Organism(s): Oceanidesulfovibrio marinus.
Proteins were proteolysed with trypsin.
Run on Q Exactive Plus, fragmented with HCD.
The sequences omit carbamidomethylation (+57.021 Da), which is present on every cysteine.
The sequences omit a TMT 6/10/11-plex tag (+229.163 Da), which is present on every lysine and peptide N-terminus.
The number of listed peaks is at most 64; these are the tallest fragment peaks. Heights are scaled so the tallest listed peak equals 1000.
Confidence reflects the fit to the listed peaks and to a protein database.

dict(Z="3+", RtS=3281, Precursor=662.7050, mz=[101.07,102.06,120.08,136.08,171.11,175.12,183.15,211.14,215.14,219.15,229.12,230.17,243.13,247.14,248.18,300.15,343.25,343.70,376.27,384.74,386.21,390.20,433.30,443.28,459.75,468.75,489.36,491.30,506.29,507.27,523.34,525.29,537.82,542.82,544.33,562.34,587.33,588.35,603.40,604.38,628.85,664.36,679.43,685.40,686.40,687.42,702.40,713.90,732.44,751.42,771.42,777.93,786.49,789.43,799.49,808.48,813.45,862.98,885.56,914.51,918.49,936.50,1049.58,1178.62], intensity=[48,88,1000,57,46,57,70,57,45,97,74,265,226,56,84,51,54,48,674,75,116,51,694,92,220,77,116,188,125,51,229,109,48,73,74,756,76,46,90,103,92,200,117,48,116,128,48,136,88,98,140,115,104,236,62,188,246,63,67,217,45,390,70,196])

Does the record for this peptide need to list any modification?
Nope.

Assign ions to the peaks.
imm. E 102.06 | imm. F 120.08 | int(LE-CO) 215.14 | int(FV-CO) 219.15 | int(VE) 229.12 | whole tag 230.17 | int(LE) 243.13 | int(FV) 247.14 | b1 343.25 | y1 376.27 | int(FLE) 390.20 | y2 433.30 | y3-H2O 544.33 | y3 562.34 | b4 588.35 | b6 702.40 | b7-H2O 771.42 | b7 789.43 | y5 808.48 | b8-H2O 918.49 | b8 936.50 | b9 1049.58 | b10 1178.62

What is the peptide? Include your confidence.
1. ISTGGGSFLEFVEGK 0.99

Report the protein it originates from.
Phosphoglycerate kinase (pgk, A0A6P1ZLI5), residues 364 to 378.

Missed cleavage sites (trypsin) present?
Missed cleavages: none.